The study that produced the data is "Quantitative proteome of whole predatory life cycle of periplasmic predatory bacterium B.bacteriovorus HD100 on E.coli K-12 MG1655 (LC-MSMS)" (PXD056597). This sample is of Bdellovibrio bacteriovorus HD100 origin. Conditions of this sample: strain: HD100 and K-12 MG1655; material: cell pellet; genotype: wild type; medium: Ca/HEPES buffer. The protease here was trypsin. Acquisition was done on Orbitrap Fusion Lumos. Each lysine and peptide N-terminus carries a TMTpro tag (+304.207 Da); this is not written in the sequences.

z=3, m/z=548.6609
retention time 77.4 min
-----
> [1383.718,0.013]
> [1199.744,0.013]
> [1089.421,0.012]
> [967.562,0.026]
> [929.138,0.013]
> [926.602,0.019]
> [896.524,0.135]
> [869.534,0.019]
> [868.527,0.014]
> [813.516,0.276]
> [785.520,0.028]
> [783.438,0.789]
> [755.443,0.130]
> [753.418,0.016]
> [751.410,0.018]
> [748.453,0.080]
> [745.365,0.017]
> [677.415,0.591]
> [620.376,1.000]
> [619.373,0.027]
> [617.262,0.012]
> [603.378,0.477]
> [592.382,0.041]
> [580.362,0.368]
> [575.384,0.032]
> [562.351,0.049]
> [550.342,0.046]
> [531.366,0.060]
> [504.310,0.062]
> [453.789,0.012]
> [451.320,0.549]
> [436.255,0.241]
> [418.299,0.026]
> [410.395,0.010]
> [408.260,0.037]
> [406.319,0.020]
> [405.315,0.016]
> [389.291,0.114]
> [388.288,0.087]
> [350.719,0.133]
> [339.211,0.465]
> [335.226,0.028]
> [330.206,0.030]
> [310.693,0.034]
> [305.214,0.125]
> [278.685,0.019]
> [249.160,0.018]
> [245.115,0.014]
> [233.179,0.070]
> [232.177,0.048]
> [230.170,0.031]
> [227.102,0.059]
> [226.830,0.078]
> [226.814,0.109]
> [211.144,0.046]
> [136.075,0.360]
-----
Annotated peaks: y1 at 451.320 | y2 at 580.362 | y3 at 677.415 | y3(2+) at 339.211 | y4 at 748.453 | b1 at 436.255 | b3 at 620.376 | b4 at 783.438 | b5 at 896.524 | b6 at 967.562 | y2-H2O at 562.351 | y3-H2O(2+) at 330.206 | a1 at 408.260 | a3 at 592.382 | a4 at 755.443 | a5 at 868.527 | int(PE) at 227.102 | imm(Y) at 136.075 | tag ion at 305.214
Peptide call: MIAYLAPEK
Estimated confidence: 0.99
Also possible: none in contention
Mods: only the fixed ones | Elemental formula: C64[13C]14H128N12[15N]4O19S | Monoisotopic mass: 1642.9613 Da | Explained intensity: 71% | Bond coverage: 7 of 8 | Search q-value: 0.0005 | Source protein: Methyltransferase (Bd0643, Q6MQ42) | Location: 1-9 | Species: Bdellovibrio bacteriovorus | Precursor neutral mass: 1642.961 Da | Order taken from the database: I2-A3